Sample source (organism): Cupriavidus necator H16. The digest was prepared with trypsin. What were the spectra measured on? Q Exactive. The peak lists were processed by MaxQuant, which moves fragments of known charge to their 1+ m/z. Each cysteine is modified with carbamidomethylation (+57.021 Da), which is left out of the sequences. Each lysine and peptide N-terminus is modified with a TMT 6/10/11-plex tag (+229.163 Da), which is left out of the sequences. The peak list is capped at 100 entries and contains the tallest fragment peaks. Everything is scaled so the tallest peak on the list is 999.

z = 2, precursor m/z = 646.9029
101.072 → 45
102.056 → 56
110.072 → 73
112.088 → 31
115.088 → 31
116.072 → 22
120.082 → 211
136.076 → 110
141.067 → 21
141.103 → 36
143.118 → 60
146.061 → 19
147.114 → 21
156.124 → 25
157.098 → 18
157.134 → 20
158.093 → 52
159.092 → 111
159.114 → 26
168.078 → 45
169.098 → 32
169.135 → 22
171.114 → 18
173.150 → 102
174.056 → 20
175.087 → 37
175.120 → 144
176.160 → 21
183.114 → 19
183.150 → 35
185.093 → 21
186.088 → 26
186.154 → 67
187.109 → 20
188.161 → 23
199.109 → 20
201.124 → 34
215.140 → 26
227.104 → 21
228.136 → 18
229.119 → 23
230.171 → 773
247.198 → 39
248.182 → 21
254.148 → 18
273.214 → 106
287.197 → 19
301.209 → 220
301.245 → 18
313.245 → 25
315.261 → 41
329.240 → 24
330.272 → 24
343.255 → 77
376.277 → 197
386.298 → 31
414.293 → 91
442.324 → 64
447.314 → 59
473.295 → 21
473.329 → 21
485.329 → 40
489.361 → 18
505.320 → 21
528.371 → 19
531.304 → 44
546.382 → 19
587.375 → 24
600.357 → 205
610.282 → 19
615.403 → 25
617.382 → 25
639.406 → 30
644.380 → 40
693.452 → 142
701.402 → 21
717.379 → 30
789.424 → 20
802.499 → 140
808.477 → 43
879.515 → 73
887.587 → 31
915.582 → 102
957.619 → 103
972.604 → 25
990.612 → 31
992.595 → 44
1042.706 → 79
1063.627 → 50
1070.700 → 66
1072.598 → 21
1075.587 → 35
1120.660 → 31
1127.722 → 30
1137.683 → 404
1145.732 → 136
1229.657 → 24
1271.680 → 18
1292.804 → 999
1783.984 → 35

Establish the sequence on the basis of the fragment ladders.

Given a precursor m/z of 646.9029 and a charge of 2+, the neutral mass equals 1291.791 Da.

y ions, from the C-terminus, starting at water plus a proton (19.018):
y? 693.452: +674.434 = unidentified residues
y? 808.477: +115.025 = D
y? 879.515: +71.038 = A
y? 992.595: +113.080 = L/I
Last y -> MH+ (whole peptide): 300.20 = A with the terminal +229.16

b series, read from the N-terminus, beginning at a proton (1.007):
b1 301.209: +300.202 = A with the terminal +229.16
b2 414.293: +113.084 = L/I
b3 485.329: +71.036 = A
b4 600.357: +115.028 = D
b5 957.619: +357.262 = K(+229.16)
b6 1070.700: +113.081 = L/I
b7 1127.722: +57.022 = G
From: last b ion; to: whole peptide (MH+ - H2O); difference: 147.07 = F

The peptide matched here is AIADKIGF; its mass is calculated as 1291.791 Da. The mass differences alone cannot distinguish L from I.

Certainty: 99%
Fragment ions:
y4: 693.452
y5: 808.477
y6: 879.515
y7: 992.595
b1: 301.209
b2: 414.293
b3: 485.329
b4: 600.357
b5: 957.619
b6: 1070.700
b7: 1127.722
a1: 273.214
a2: 386.298
a6: 1042.706
parent: 1292.804
internal KIG: 528.371
immonium F: 120.082
tag ion: 230.171